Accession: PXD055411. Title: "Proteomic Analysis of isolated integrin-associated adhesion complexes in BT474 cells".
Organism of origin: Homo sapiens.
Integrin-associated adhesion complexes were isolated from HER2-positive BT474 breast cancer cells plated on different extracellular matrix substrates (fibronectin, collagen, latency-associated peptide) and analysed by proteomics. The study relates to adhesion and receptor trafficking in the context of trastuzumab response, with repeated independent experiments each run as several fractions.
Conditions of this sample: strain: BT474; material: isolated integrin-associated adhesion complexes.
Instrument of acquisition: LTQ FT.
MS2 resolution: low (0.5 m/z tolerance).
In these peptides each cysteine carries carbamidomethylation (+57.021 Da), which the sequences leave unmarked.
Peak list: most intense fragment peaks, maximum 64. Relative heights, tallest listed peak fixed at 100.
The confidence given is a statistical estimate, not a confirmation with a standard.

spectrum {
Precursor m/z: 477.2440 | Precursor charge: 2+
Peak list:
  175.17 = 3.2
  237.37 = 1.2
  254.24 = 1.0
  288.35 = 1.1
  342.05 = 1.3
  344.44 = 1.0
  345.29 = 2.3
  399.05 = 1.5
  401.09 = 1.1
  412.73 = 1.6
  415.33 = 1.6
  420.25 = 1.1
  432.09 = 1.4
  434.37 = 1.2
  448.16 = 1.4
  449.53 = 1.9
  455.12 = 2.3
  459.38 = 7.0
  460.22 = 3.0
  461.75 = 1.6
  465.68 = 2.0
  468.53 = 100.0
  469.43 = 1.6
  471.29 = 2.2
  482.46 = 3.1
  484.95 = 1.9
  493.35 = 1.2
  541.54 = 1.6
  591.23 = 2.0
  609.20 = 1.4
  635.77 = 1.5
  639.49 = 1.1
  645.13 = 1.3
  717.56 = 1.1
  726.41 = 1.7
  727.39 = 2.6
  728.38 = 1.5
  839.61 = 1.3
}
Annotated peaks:
468.53,precursor-H2O++
175.17,y1
482.46,y4
345.29,y3
591.23,b6-H2O
Best hit: SP[Oxidation]EAAHGLR [very high, 98%]
Modifications: oxidation on P2 | Chemical formula: C39H64N14O14 | Monoisotopic mass: 952.4726 Da | Share of listed intensity explained: 66% | Backbone bonds with an ion: 3 of 8 | From protein: Spectrin beta chain, non-erythrocytic 5 (SPTBN5, Q9NRC6) | Location: 2434-2442 | Protein's organism: Homo sapiens | Neutral mass: 952.473 Da